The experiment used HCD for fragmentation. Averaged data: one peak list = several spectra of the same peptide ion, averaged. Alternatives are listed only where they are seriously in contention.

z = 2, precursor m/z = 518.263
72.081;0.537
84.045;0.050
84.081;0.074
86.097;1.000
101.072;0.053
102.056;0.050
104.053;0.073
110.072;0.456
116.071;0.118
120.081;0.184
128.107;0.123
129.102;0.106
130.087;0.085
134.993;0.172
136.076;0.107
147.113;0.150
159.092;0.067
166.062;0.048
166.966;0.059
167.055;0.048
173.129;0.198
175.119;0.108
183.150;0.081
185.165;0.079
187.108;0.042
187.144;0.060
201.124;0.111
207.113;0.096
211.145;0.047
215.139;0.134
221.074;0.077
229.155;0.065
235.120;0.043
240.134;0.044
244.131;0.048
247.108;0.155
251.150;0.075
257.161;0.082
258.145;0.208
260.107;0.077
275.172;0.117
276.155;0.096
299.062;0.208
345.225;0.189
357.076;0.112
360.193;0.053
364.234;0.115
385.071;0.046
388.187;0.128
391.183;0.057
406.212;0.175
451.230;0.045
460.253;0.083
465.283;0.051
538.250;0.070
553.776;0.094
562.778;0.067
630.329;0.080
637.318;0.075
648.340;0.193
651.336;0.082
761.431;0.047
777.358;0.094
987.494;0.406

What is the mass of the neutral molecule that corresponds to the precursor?
Multiplying (m/z − 1.00728) by 2 gives a neutral mass of 1034.511 Da.

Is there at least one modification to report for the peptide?
Affirmative: cyclisation to pyroglutamate on Q1.

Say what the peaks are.
mz,ion
147.113,y_1 +K
275.172,y_2 +Q
406.212,y_3 +M
648.340,y_5 +EL
761.431,y_6 +L
388.187,b_3 +Q[Gln->pyro-Glu]YL
129.102,y_1-18
130.087,y_1-17
257.161,y_2-18
258.145,y_2-17
84.045,a_1
247.108,a_2
360.193,a_3
84.081,immonium K-17
86.097,immonium L/I
101.072,immonium Q
102.056,immonium E
104.053,immonium M
136.076,immonium Y

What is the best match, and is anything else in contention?
* Q[Gln->pyro-Glu]YLELMQK - secure, 99%

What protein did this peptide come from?
Thymidylate synthase (thyA, P0A884), residues 3 to 10.

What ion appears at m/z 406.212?
m/z 406.212 is identified as y_3, representing the last 3 residues (MQK), charge 1+.

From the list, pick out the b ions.
b3.